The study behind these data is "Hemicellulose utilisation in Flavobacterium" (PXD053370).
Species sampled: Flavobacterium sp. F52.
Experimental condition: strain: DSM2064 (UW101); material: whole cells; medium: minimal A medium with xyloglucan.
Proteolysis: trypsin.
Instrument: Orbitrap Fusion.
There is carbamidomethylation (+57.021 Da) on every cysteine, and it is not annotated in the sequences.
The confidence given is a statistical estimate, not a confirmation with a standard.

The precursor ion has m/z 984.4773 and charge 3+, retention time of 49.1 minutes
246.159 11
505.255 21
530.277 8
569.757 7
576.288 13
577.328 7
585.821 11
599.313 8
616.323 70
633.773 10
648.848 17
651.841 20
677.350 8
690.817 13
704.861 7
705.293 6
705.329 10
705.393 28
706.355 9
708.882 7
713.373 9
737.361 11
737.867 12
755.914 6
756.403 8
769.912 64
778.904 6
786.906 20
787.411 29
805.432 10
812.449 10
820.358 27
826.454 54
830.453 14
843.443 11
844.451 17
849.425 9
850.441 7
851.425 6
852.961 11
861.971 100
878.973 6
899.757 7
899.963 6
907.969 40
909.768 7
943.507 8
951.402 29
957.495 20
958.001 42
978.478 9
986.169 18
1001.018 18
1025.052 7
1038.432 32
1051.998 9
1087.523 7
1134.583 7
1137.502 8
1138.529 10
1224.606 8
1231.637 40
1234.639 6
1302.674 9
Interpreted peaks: 246.159 -> y2+; 505.255 -> y4+; 530.277 -> b5+; 576.288 -> y5+; 633.773 -> y11++; 677.350 -> b6+; 705.329 -> y6+; 737.361 -> b13++; 737.867 -> b13++ 13C; 786.906 -> b14++; 787.411 -> b14++ 13C; 820.358 -> y7+; 843.443 -> b15++; 849.425 -> b8+; 907.969 -> b16++; 951.402 -> y8+; 957.495 -> b17++; 958.001 -> b17++ 13C; 978.478 -> prec-H2O+++; 1001.018 -> b18++; 1038.432 -> y9+; 1051.998 -> y18++; 1087.523 -> y19++; 1137.502 -> y10+
What it could be: {"LSESLFTAPHYNLVIEVSMDEAMQAR": "99%"}
Chemical formula: C129H203N33O42S2 | Explained intensity: 38% | Backbone bonds with an ion: 15 of 25 | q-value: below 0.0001 | Observed mass: 2950.410 Da | Order taken from the database: L1-L5, P9-L13, M23-Q24, A25-R26